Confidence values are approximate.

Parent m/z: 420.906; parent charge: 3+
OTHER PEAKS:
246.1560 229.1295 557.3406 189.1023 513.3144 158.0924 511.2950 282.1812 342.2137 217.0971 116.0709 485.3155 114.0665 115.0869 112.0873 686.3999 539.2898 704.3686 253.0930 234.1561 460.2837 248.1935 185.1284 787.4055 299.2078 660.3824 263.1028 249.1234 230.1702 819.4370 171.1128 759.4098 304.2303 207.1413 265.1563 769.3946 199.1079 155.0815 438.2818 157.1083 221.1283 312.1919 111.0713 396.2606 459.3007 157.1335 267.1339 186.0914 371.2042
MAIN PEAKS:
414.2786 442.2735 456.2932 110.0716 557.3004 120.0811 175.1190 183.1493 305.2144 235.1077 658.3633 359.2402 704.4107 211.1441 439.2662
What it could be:
1) (+304.21)-HN(+0.98)FTPLAR, probability 0.99
Modifications: a TMTpro tag on the N-terminus and deamidation on N2
Elemental formula: C51[13C]7H90N14[15N]2O15
Cleavages seen: 7 of 7
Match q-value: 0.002
Source protein: 3-ketoacyl-CoA thiolase, mitochondrial (ACAA2, P42765)
Neutral mass: 1259.696 Da
Identified fragments:
mz,ion
414.2786,a1
442.2735,b1
456.2932,y4
110.0716,Imm-H
557.3004,b2
120.0811,Imm-F
175.1190,y1
183.1493,int. PL-28
305.2144,whole tag
235.1077,int. N(+0.98)F-28
359.2402,y3
704.4107,y6
211.1441,int. PL
439.2662,y4-17
246.1560,y2
229.1295,y2-17
557.3406,y5
158.0924,y1-17
282.1812,int. PLA
342.2137,y3-17
112.0873,Imm-R-17
686.3999,y6-18
539.2898,b2-18
704.3686,b3
185.1284,int. LA
787.4055,b4-18
263.1028,int. N(+0.98)F
249.1234,int. FT
819.4370,y7
171.1128,int. TP-28
199.1079,int. TP
438.2818,y4-18
157.1083,y1-18
221.1283,int. FT-28
312.1919,int. TPL
157.1335,int. LA-28

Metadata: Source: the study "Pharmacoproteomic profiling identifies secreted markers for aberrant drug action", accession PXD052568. Organism: Homo sapiens. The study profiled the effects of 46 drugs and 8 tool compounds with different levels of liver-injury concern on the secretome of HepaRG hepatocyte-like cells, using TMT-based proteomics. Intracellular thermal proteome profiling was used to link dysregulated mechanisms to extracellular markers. Recorded for this sample: strain: HepaRG. Enzymatic digestion was performed using trypsin.